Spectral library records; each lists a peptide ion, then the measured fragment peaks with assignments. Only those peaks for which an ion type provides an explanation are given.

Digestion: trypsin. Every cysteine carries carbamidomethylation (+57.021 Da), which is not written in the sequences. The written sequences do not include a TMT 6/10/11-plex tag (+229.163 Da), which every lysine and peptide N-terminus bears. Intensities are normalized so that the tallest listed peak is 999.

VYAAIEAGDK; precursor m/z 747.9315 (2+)
136.076	14	imm. Y
230.170	999	tag ion
235.107	24	internal-YA
301.243	309	a1
306.144	39	internal-YAA
329.238	442	b1
359.248	17	y1-17
376.275	581	y1
464.306	58	a2
491.301	54	y2
492.301	270	b2
535.343	57	a3
548.323	153	y3
563.338	312	b3
606.380	42	a4
619.360	199	y4
634.375	360	b4
730.391	54	y5-18
738.923	13	precursor-18^2
861.486	85	y6
876.501	128	b6
932.523	88	y7
947.538	44	b7
1003.560	70	y8
1119.586	62	b9
1166.623	112	y9
Est. probability: 0.99

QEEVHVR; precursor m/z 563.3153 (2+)
110.072	999	imm. H
112.087	95	imm. R-17
158.093	136	y1-17
175.119	794	y1
209.140	75	internal-VH-28
230.171	534	tag ion
237.135	205	internal-VH
257.161	85	y2-17
274.189	73	y2
330.234	111	a1
358.230	139	b1
394.220	199	y3-17
411.246	74	y3
426.726	278	b5^2
487.270	199	b2
510.317	138	y4
554.803	122	precursor-17^2
616.314	629	b3
639.358	140	y5
687.387	125	a4
715.382	646	b4
768.403	135	y6
824.446	105	a5
852.447	326	b5
Est. probability: 0.99

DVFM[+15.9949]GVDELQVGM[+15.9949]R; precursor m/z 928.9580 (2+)
112.087	36	imm. R-17
120.081	59	imm. F
158.092	109	y1-17
175.119	252	y1
230.170	301	tag ion
315.177	80	y3-64
317.201	103	a1
345.196	999	b1
414.245	57	y4-64
416.270	468	a2
444.264	514	b2
542.303	32	y5-64
563.338	564	a3
591.332	384	b3
655.387	172	y6-64
674.370	99	b4-64
731.391	122	b5-64
738.366	51	b4
784.430	391	y7-64
795.393	39	b5
830.461	111	b6-64
894.455	40	b6
896.955	128	precursor-64^2
899.458	83	y8-64
945.485	228	b7-64
1055.544	142	y10-64
1074.528	161	b8-64
1187.613	86	b9-64
1315.665	70	b10-64
Est. probability: 0.99

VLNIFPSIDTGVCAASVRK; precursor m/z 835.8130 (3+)
120.081	326	imm. F
167.081	58	internal-PS-18
185.092	93	internal-PS
200.138	93	internal-LN-28
228.134	253	internal-LN
230.170	999	tag ion
301.243	287	a1
329.238	460	b1
341.217	92	internal-LNI
376.275	229	y1
413.202	118	internal-PSID
442.321	238	b2
515.350	42	y2-17
528.369	59	a3
556.364	661	b3
588.838	56	y9^2
639.362	276	y10^2
639.863	330	y10^2 isotope
641.453	105	a4
669.448	394	b4
701.446	55	y4-17
718.470	59	y4
772.484	82	y5-17
788.518	66	a5
789.516	84	y5
816.517	277	b5
845.458	176	y14^2
860.547	59	y6
1003.547	67	y7-17
1020.580	68	y7
1176.654	95	y9
1228.704	35	b9
1277.710	100	y10
1392.730	74	y11
1689.900	77	y14
1690.914	128	y14 isotope
Est. probability: 0.99

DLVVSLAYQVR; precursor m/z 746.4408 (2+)
112.087	71	imm. R-17
136.075	413	imm. Y
158.092	156	y1-17
175.119	582	y1
183.113	40	internal-SL-18
201.123	52	internal-SL
207.113	55	internal-AY-28
230.170	495	tag ion
235.107	51	internal-AY
257.160	102	y2-17
272.160	46	internal-SLA
274.187	112	y2
292.128	132	internal-YQ
345.196	999	b1
363.166	51	internal-AYQ
385.218	62	y3-17
402.245	49	y3
430.285	302	a2
458.280	663	b2
529.353	133	a3
548.281	68	y4-17
557.348	696	b3
565.306	74	y4
636.344	123	y5
656.416	342	b4
725.437	277	b5-18
737.433	54	precursor-18^2
743.448	412	b5
749.429	96	y6
828.536	44	a6
836.460	304	y7
838.520	161	b6-18
856.532	194	b6
927.569	392	b7
935.529	374	y8
1034.595	210	y9
1090.637	77	b8
1147.679	394	y10
Est. probability: 0.99